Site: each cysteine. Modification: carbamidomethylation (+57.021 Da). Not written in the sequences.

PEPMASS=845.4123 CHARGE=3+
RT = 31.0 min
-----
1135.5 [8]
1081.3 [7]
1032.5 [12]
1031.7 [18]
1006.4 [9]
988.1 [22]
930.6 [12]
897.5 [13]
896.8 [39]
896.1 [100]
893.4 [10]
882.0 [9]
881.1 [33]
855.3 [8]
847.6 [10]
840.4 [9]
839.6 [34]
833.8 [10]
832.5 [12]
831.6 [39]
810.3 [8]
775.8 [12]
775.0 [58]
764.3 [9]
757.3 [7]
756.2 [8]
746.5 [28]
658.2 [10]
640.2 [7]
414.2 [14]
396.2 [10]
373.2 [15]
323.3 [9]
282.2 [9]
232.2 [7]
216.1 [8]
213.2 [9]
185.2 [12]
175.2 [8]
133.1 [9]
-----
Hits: {"QSNTEDVVLGPMQELECLTSKR": "secure, 99%"}
Modifications: only the fixed ones
Formula: C104H176N30O39S2
Intensity explained: 50%
Bond coverage: 12 of 21
Precursor neutral mass: 2533.215 Da
Stretches of unproven order: Q1-S2, N3-E5, P11-Q13, C17-K21
Peak assignments: 175.2: y1 | 216.1: b2 | 373.2: y3-NH3 | 414.2: b4-NH3 | 658.2: b6-NH3 | 746.5: y12^2+ | 756.2: b7-H2O or b14-H2O^2+ | 764.3: y6 | 775.0: y13^2+ | 831.6: y14^2+ | 839.6: prec-H2O^3+ | 855.3: b8-H2O | 881.1: y15^2+ | 893.4: y7 | 930.6: y16^2+ | 988.1: y17^2+ | 1006.4: y8 | 1135.5: y9

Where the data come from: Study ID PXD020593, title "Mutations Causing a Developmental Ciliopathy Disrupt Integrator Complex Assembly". Species in the dataset: Drosophila melanogaster and Homo sapiens. The study identifies INTS13 germline variants in families with an oral-facial-digital ciliopathy and tests how they affect Integrator complex assembly. These runs are affinity pull-downs from nuclear extracts of S2 cells expressing tagged wild-type INTS13, the two patient-derived INTS13 variants, or INTS15, compared with control pull-downs, to identify co-purifying Integrator subunits. Digestion was done with trypsin. MS/MS acquired on Orbitrap Fusion. MS2 resolution: low (0.5 m/z tolerance).